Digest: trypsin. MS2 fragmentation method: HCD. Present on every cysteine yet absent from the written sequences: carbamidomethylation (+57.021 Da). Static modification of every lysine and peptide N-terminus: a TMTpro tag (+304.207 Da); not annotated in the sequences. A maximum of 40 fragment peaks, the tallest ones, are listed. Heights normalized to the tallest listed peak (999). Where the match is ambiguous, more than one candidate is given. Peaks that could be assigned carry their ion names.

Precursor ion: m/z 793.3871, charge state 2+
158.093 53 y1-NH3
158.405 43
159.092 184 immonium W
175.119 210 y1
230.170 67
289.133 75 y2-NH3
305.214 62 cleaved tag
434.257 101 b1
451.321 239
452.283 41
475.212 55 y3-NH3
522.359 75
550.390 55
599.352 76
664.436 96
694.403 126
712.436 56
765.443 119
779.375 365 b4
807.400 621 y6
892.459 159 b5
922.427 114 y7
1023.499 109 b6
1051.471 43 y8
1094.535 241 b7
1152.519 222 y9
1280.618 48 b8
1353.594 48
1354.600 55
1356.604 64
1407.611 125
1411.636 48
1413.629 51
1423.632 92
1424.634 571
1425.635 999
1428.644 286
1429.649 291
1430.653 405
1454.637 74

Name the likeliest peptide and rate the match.
1. ETEDLMAWMR, probability 0.99

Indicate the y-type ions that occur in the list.
y1, y6, y7, y8 and y9.

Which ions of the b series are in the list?
b1, b4, b5, b6, b7 and b8.

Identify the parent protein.
Heat shock protein 75 kDa, mitochondrial (Trap1, Q9CQN1), residues 580 to 589.

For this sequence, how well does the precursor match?
The theoretical m/z is 793.3873, which gives an error of -0.3 ppm.